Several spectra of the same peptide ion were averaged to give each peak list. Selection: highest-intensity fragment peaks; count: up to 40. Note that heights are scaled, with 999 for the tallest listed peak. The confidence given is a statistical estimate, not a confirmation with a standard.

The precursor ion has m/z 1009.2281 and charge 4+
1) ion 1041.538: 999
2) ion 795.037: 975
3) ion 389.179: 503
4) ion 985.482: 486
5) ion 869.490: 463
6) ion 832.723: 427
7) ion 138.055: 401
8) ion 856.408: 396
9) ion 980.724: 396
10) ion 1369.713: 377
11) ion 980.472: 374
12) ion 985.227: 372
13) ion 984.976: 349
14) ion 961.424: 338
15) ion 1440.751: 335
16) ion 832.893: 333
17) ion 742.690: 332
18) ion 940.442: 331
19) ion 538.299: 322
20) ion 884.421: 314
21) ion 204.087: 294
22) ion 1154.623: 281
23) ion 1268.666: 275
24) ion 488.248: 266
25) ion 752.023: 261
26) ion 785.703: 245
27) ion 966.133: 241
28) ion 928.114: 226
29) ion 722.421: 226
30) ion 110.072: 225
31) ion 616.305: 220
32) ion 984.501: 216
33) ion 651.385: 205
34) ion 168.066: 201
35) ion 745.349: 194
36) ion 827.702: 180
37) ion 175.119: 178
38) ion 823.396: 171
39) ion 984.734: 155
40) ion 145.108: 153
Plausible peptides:
1. (+144.10)-EDVQETDTSQK(+144.10)DQSPAS(+79.97)HEIATNLGDFAISLYR (tentative, 60%)
2. (+144.10)-EDVQETDTSQK(+144.10)DQS(+79.97)PASHEIATNLGDFAISLYR (doubtful, 35%)
Localization is not certain.
Matched peaks, taking the likeliest candidate:
- y_1, 175.119
- y_4, 538.299
- y_5, 651.385
- y_6, 722.421
- y_7, 869.490
- y_9, 1041.538
- y_10, 1154.623
- y_11, 1268.666
- y_12, 1369.713
- y_13, 1440.751
- b_2, 389.179
- b_3, 488.248
- b_4, 616.305
- b_5, 745.349
- b_7, 961.424
- b_12 2+, 832.893
- b_14 2+, 940.442
- b_19 3+, 827.702
- precursor-H3PO4 4+, 984.734
- imm(H), 110.072
- tag ion, 145.108
- precursor-H3PO4 4+ isotope, 984.976
- precursor-H3PO4 4+ 2nd isotope, 985.227
- precursor-H3PO4 4+ 3rd isotope, 985.482

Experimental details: Sample species: Mus musculus. Fragmentation by HCD.